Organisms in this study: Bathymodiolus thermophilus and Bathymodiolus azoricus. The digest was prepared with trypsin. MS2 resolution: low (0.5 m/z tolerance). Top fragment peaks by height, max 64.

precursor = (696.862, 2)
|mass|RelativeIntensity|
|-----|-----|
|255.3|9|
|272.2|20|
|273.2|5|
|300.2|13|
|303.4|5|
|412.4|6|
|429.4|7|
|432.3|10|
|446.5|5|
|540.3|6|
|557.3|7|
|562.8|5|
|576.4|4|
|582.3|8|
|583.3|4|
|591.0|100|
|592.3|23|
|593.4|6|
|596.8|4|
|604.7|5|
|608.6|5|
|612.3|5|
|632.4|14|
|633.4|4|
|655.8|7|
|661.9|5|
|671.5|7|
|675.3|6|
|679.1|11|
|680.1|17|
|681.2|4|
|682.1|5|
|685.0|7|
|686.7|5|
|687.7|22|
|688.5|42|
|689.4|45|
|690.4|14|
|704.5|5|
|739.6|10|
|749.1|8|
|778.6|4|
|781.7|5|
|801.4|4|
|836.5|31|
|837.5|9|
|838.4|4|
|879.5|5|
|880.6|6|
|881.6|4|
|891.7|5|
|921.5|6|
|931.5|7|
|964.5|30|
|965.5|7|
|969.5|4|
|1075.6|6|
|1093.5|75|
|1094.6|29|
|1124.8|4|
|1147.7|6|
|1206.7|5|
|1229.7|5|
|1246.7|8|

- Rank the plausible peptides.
  WLEQFGSIEGVK
Match probability: 0.99
Competing matches: n/a

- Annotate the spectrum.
  a2: 272.2
b2: 300.2
y3: 303.4
y4: 432.3
b4-NH3: 540.3
b4: 557.3
y6: 632.4
y6 13C: 633.4
precursor-H2O^2: 687.7
y7: 689.4
y7 13C: 690.4
b5: 704.5
y8: 836.5
y8 13C: 837.5
y9: 964.5
y9 13C: 965.5
y10-H2O: 1075.6
y10: 1093.5
y10 13C: 1094.6
y11: 1206.7
b11: 1246.7

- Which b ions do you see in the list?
  b2, b4, b5 and b11.

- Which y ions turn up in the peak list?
  y3, y4, y6, y7, y8, y9, y10 and y11.

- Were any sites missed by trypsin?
  None were missed.